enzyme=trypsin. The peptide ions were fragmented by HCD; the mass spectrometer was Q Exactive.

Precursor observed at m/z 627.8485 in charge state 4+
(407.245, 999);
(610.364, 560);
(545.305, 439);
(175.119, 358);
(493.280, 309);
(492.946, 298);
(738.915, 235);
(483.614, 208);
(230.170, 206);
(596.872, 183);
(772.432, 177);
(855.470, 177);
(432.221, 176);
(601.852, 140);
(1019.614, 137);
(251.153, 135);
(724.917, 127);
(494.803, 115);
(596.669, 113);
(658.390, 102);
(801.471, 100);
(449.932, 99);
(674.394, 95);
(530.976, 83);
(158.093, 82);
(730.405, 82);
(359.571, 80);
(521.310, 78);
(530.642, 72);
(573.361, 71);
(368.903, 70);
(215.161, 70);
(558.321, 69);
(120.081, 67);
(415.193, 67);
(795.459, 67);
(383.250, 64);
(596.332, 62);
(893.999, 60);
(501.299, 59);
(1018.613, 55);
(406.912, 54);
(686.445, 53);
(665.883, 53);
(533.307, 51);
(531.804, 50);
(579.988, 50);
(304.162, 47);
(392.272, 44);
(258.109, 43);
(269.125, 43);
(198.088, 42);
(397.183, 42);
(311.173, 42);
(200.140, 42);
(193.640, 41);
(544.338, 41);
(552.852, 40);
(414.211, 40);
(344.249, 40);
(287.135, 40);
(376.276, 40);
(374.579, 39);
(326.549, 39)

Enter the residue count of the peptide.
It contains 16 residues.

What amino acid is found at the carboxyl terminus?
Residue: arginine (R).

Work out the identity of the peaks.
120.081 imm. F
158.093 y1-NH3
175.119 y1
193.640 b1^2
230.170 intact tag
251.153 b2^2
258.109 int(QE)
287.135 y2-NH3
304.162 y2
368.903 b5^3
407.245 b6^3
414.211 y3-H2O
415.193 y3-NH3
432.221 y3
449.932 b7^3
492.946 b8^3
493.280 b8^3+i
494.803 b4-NH3^2
501.299 b2
530.642 b9^3
530.976 b9^3+i
544.338 b5-NH3^2
545.305 y4
552.852 b5^2
601.852 b6-NH3^2
610.364 b6^2
658.390 y5
665.883 b7-NH3^2
674.394 b7^2
730.405 b8-NH3^2
738.915 b8^2
772.432 y6
795.459 b9^2
855.470 y7-CH4SO

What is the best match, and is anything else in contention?
(+229.16)-RDFK(+229.16)VDQEIM(+15.99)NIIQER (very high)

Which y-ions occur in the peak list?
y1, y2, y3, y4, y5 and y6.

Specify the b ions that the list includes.
b1, b2, b5, b6, b7, b8 and b9.

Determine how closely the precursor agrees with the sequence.
Calculated m/z 627.8466 implies an error of +3.1 ppm.